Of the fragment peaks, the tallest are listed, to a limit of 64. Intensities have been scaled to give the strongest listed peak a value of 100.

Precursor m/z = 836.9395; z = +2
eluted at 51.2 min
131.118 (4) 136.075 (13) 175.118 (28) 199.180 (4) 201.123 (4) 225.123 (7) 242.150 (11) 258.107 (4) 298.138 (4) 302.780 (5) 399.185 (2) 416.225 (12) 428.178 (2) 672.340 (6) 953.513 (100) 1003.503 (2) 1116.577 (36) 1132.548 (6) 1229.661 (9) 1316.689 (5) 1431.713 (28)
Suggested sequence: IQDSIYPAIQQPGSR (99%)
Modifications: none
Mass error: +3.8 ppm
Backbone bonds with an ion: 8 of 14
Measured neutral mass: 1671.864 Da
Peak assignments:
131.118 (4) [?] 136.075 (13) [immonium Y] 175.118 (28) [y1] 199.180 (4) [?] 201.123 (4) [SI internal] 225.123 (7) [b2-NH3] 242.150 (11) [b2] 258.107 (4) [?] 298.138 (4) [?] 302.780 (5) [?] 399.185 (2) [?] 416.225 (12) [y4] 428.178 (2) [?] 672.340 (6) [y6] 953.513 (100) [y9] 1003.503 (2) [?] 1116.577 (36) [y10] 1132.548 (6) [?] 1229.661 (9) [y11] 1316.689 (5) [y12] 1431.713 (28) [y13]

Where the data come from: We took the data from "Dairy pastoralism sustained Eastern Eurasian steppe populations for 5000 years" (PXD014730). Sample details: organism: Homo sapiens (ancient); material: dental calculus; extract: demineralized, SP3 protein extraction. The proteins had been digested by trypsin. The instrument in this experiment was Q Exactive.